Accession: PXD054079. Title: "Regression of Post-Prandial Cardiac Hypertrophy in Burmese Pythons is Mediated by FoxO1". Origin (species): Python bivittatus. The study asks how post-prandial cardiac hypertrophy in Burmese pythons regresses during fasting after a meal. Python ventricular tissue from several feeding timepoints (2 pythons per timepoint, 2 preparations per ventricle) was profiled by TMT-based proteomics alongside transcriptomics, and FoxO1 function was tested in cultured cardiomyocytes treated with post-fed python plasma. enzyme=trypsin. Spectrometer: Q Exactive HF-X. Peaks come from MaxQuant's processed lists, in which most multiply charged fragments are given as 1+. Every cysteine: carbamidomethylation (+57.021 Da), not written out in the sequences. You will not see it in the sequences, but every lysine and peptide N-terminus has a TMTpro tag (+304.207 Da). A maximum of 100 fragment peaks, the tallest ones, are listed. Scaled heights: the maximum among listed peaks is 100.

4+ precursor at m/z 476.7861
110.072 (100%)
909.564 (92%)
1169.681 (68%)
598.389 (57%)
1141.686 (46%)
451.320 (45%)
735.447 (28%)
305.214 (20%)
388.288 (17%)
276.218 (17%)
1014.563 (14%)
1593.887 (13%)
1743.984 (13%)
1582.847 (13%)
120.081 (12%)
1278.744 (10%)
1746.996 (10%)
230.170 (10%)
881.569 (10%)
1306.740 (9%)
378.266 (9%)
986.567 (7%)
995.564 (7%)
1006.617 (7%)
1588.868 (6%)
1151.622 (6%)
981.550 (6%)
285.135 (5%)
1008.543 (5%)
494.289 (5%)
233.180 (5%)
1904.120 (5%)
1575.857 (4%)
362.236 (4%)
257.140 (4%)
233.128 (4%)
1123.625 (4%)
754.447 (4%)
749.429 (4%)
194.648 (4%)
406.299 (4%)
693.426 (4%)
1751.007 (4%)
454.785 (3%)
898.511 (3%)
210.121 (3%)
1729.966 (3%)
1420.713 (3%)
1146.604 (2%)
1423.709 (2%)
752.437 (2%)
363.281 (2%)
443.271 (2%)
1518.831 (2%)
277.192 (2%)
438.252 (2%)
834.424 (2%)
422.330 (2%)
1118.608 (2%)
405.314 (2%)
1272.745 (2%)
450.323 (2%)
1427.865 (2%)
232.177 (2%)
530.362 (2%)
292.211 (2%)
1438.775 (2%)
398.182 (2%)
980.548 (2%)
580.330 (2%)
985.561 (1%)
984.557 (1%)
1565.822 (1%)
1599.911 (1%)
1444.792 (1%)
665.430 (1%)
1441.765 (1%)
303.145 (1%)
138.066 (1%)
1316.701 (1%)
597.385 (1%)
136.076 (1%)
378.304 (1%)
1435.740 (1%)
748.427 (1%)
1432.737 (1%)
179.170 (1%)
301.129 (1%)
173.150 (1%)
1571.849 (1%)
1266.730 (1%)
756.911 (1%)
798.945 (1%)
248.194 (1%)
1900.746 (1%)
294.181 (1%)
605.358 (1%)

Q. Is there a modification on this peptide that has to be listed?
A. No, none to report.

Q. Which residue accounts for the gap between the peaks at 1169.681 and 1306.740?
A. The separation is 137.059, consistent with histidine (H) at residue mass 137.059.

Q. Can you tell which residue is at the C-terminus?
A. The residue is lysine (K).

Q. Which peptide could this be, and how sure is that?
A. GDKPYHFK, probability 0.99

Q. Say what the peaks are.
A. {"110.072": "Imm-H", "909.564": "b3", "1169.681": "b5", "598.389": "y2", "1141.686": "a5", "451.320": "y1", "735.447": "y3", "305.214": "intact tag", "120.081": "Imm-F", "1278.744": "a6", "881.569": "a3", "1306.740": "b6", "995.564": "y5", "1006.617": "b4", "285.135": "internal HF", "1904.120": "prec", "362.236": "b1", "257.140": "internal HF-CO", "693.426": "internal KPY", "898.511": "y4", "1427.865": "y6", "530.362": "internal KP", "398.182": "internal PYH", "136.076": "Imm-Y", "301.129": "internal YH"}

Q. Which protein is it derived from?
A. Nucleophosmin (NPM1, A0A9F2WFV9), residues 25 to 32.

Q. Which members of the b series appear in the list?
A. b1, b3, b4, b5 and b6.